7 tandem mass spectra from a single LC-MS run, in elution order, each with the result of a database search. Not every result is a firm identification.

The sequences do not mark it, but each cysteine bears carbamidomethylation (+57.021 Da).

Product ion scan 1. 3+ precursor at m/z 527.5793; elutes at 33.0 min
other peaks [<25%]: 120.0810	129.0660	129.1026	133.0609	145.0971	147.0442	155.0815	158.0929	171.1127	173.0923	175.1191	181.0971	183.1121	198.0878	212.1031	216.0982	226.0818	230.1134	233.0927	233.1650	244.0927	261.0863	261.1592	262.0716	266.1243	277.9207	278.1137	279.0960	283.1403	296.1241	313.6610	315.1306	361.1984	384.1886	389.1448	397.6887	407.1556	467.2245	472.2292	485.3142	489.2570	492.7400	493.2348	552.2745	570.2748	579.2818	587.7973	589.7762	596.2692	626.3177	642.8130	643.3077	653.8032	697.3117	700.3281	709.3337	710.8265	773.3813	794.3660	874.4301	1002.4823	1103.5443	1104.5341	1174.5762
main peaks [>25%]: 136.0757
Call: YN[Deamidated]QATQTFHQWR
ID confidence: moderate, 80%
Alternatives: YNQ[Deamidated]ATQTFHQWR - very weak, 15%
Taxon: Homo sapiens
Annotated peaks under the best match: 175.1191 = y1 | 361.1984 = y2 | 489.2570 = y3 | 626.3177 = y4 | 313.6610 = y4²⁺ | 773.3813 = y5 | 874.4301 = y6 | 1002.4823 = y7 | 1103.5443 = y8 | 552.2745 = y8²⁺ | 1174.5762 = y9 | 587.7973 = y9²⁺ | 709.3337 = y11²⁺ | 279.0960 = b2 | 407.1556 = b3 | 158.0929 = y1-NH3 | 472.2292 = y3-NH3 | 492.7400 = y7-H2O²⁺ | 493.2348 = y7-NH3²⁺ | 579.2818 = y9-NH3²⁺ | 642.8130 = y10-H2O²⁺ | 643.3077 = y10-NH3²⁺ | 700.3281 = y11-H2O²⁺ | 261.0863 = b2-H2O | 262.0716 = b2-NH3 | 389.1448 = b3-H2O | 145.0971 = internal AT-CO | 155.0815 = internal AT-H2O | 173.0923 = internal AT | 212.1031 = internal TQ-H2O | 216.0982 = internal N[Deamidated]Q-CO | 230.1134 = internal TQ | 244.0927 = internal N[Deamidated]Q | 266.1243 = internal HQ | 315.1306 = internal N[Deamidated]QA | 120.0810 = imm F | 136.0757 = imm Y

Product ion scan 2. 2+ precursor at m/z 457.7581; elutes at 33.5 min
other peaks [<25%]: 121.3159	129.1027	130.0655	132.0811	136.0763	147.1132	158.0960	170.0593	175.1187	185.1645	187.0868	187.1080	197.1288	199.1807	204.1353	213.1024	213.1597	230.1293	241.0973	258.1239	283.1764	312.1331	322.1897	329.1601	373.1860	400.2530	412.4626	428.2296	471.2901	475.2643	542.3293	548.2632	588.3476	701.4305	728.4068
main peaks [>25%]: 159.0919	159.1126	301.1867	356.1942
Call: SVWAAVPGK
ID confidence: very strong, 99%
Taxon: Homo sapiens | Termini: one end was not made by the enzyme
Annotated peaks: 147.1132 = y1 | 204.1353 = y2 | 301.1867 = y3 | 400.2530 = y4 | 471.2901 = y5 | 542.3293 = y6 | 728.4068 = y7 | 187.1080 = b2 | 373.1860 = b3 | 129.1027 = y1-H2O | 283.1764 = y3-H2O | 356.1942 = y7-NH3²⁺ | 159.1126 = a2 | 197.1288 = internal VP | 230.1293 = internal WA-CO | 258.1239 = internal WA | 329.1601 = internal WAA | 428.2296 = internal VWAA | 159.0919 = imm W

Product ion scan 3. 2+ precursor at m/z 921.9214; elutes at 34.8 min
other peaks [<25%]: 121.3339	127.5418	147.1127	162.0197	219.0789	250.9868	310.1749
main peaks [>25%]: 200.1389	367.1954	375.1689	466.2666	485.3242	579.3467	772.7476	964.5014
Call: NLM[Oxidation]ADGTCQDAAIVGYK
ID confidence: strong, 90%
Taxon: Homo sapiens | Termini: one end was not made by the enzyme
Annotated peaks: 147.1127 = y1 | 310.1749 = y2 | 367.1954 = y3 | 466.2666 = y4 | 579.3467 = y5 | 964.5014 = y9 | 375.1689 = b3 | 200.1389 = a2 | 219.0789 = internal M[Oxidation]A

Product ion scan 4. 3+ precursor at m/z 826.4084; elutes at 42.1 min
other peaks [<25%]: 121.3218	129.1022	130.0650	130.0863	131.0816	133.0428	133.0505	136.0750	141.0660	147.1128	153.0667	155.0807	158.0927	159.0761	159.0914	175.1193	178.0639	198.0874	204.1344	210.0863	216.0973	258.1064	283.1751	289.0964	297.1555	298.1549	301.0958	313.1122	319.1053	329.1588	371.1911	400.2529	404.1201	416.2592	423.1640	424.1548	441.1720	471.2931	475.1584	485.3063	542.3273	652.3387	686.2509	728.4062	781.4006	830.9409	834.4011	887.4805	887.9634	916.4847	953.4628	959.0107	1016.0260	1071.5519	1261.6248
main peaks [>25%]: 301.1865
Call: GTCQDAAIVGYKDSPSVWAAVPGK
ID confidence: very strong, 99%
Taxon: Homo sapiens | Termini: one end was not made by the enzyme
Annotated peaks: 147.1128 = y1 | 204.1344 = y2 | 301.1865 = y3 | 400.2529 = y4 | 471.2931 = y5 | 542.3273 = y6 | 728.4062 = y7 | 781.4006 = y15²⁺ | 830.9409 = y16²⁺ | 887.4805 = y17²⁺ | 1016.0260 = y20²⁺ | 159.0761 = b2 | 319.1053 = b3 | 129.1022 = y1-H2O | 130.0863 = y1-NH3 | 283.1751 = y3-H2O | 1071.5519 = y21-NH3²⁺ | 141.0660 = b2-H2O | 301.0958 = b3-H2O | 686.2509 = b7-H2O | 131.0816 = a2 | 155.0807 = internal PG | 258.1064 = internal DAA | 289.0964 = internal CQ | 329.1588 = internal WAA | 371.1911 = internal DAAI | 404.1201 = internal CQD | 475.1584 = internal CQDA | 133.0428 = imm C(cam) | 136.0750 = imm Y | 159.0914 = imm W

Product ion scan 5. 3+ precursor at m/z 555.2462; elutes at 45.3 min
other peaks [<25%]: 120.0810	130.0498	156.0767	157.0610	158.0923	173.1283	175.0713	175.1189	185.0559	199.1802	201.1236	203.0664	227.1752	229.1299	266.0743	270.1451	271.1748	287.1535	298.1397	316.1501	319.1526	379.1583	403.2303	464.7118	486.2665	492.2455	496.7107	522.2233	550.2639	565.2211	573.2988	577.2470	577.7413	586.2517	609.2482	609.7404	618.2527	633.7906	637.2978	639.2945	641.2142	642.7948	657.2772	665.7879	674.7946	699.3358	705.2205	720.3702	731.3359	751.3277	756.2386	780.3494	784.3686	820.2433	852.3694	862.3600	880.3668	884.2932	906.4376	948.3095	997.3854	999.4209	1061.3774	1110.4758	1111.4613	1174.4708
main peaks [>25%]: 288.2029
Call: DSLLQDGEFSM[Oxidation]DLR + a sodium ion in place of a proton (+21.982 Da) (site open)
ID confidence: strong, 90%
Taxon: Homo sapiens
Annotated peaks: 175.1189 = y1 | 288.2029 = y2 | 403.2303 = y3 | 550.2639 = y4 | 637.2978 = y5 | 319.1526 = y5²⁺ | 784.3686 = y6 | 618.2527 = y10²⁺ | 674.7946 = y11²⁺ | 731.3359 = y12²⁺ | 203.0664 = b2 | 316.1501 = b3 | 751.3277 = b7 | 880.3668 = b8 | 158.0923 = y1-NH3 | 271.1748 = y2-NH3 | 486.2665 = y4-CH4SO | 573.2988 = y5-CH4SO | 287.1535 = y5-CH4SO²⁺ | 720.3702 = y6-CH4SO | 906.4376 = y8-CH4SO | 586.2517 = y10-CH4SO²⁺ | 609.2482 = y10-H2O²⁺ | 609.7404 = y10-NH3²⁺ | 642.7948 = y11-CH4SO²⁺ | 665.7879 = y11-H2O²⁺ | 699.3358 = y12-CH4SO²⁺ | 185.0559 = b2-H2O | 298.1397 = b3-H2O | 862.3600 = b8-H2O | 175.0713 = a2 | 852.3694 = a8 | 173.1283 = internal SL-CO | 199.1802 = internal LL-CO | 201.1236 = internal SL | 227.1752 = internal LL | 266.0743 = internal QD[Cation:Na] | 379.1583 = internal LQD[Cation:Na] | 492.2455 = internal LLQD[Cation:Na] | 120.0810 = imm F

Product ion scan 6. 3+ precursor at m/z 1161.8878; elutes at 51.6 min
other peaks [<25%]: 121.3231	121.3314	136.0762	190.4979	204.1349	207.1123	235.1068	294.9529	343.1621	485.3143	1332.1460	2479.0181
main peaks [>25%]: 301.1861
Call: AYIDNLMADGTCQDAAIVGYKDSPSVWAAVPGK
ID confidence: weak, 60%
Annotated peaks: 204.1349 = y2 | 301.1861 = y3 | 1332.1460 = y26²⁺ | 235.1068 = b2 | 207.1123 = a2 | 343.1621 = internal IDN | 136.0762 = imm Y

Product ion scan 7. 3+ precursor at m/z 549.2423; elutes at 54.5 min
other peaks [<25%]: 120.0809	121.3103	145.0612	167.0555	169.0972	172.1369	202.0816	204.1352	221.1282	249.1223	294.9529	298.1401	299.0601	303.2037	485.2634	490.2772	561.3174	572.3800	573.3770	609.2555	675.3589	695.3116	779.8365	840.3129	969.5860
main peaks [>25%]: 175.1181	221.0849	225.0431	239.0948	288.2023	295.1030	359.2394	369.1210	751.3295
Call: SGGGGLMEEMNAMLAR, carrying a sodium ion in place of a proton (+21.982 Da) at an undetermined site
ID confidence: strong, 90%
Taxon: Homo sapiens
Annotated peaks: 175.1181 = y1 | 359.2394 = y3 | 490.2772 = y4 | 561.3174 = y5 | 675.3589 = y6 | 609.2555 = y10²⁺ | 751.3295 = y14²⁺ | 779.8365 = y15²⁺ | 145.0612 = b2 | 202.0816 = b3 | 840.3129 = b9

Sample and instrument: The sample is from Homo sapiens. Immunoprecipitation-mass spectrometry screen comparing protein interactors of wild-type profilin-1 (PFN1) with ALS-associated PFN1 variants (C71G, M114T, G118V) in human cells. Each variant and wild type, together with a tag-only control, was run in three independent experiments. The peptides result from digestion with trypsin. Acquisition details: instrument Q Exactive, fragmentation HCD.